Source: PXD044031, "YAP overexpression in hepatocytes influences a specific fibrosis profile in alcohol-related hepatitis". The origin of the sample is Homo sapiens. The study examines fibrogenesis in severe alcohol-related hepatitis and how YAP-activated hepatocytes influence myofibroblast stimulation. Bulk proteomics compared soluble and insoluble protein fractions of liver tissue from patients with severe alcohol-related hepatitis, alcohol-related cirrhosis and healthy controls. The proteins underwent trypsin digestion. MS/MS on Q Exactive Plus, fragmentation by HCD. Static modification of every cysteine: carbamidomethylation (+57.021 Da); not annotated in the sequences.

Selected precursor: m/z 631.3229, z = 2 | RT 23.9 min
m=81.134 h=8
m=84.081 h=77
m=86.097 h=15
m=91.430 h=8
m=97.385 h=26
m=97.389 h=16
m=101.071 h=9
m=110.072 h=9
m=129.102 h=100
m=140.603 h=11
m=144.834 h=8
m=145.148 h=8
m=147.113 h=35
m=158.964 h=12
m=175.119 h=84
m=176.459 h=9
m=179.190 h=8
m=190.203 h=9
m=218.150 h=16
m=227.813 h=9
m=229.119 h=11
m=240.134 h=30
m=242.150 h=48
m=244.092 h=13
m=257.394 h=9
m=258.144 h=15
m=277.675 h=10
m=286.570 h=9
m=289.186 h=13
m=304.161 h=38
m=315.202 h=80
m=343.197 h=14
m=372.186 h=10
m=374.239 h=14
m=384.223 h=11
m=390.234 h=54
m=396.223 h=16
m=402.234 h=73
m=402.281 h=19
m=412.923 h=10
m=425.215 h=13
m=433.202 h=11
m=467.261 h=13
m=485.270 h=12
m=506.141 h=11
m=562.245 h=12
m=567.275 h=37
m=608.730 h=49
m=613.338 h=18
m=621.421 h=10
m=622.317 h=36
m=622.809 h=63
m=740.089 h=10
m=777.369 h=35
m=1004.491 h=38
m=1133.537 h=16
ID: KENISKEEER
P(correct): 99%
Elemental formula: C51H88N16O21 | Calculated monoisotopic mass: 1260.6310 Da | Precursor mass error: +0.2 ppm | Matched intensity: 40% | Cleavages seen: 8 of 9 | Observed mass: 1260.631 Da | Order not shown by the fragments: S5-K6
Matched peaks:
  84.081 immonium K-17
  86.097 immonium L/I
  175.119 y1
  240.134 b2-18
  258.144 b2
  304.161 y2
  372.186 b3
  433.202 y3
  467.261 b4-18
  485.270 b4
  562.245 y4
  567.275 y9^2
  622.317 precursor-18^2
  622.809 precursor-17^2
  777.369 y6
  1004.491 y8
  1133.537 y9